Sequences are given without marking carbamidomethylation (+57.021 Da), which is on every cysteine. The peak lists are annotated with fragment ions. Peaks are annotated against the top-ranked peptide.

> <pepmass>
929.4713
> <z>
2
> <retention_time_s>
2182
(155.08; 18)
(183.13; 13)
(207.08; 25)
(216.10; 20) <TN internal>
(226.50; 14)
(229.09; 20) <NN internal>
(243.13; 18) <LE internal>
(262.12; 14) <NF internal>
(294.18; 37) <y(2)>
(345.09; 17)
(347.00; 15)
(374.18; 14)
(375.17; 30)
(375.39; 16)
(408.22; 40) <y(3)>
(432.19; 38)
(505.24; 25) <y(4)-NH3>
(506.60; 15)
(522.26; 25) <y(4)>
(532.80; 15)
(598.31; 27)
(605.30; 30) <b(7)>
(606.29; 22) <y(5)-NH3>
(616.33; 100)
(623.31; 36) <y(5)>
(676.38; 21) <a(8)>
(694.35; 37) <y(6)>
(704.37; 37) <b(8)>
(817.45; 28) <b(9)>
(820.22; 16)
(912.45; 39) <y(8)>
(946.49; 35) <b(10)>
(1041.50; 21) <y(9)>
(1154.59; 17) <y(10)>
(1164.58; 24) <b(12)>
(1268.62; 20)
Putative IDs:
- KGGFGSAVLEFAATNNFK (99%)
Formula: C85H128N22O25
Precursor mass error: -7.6 ppm
Intensity explained: 58%
Cleavages seen: 9 of 17
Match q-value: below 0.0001
Observed mass: 1856.928 Da
Order not fixed by the main ion series: K1-A7, F11-A12, F17-K18

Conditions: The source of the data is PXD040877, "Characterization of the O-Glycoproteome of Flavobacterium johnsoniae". The sample was prepared from Flavobacterium johnsoniae UW101. Sample details: strain: UW101; material: soluble fraction; extract: SDS-PAGE gel bands, trypsin digest. The peptides come from proteins digested with trypsin. MS used: Orbitrap Fusion Lumos.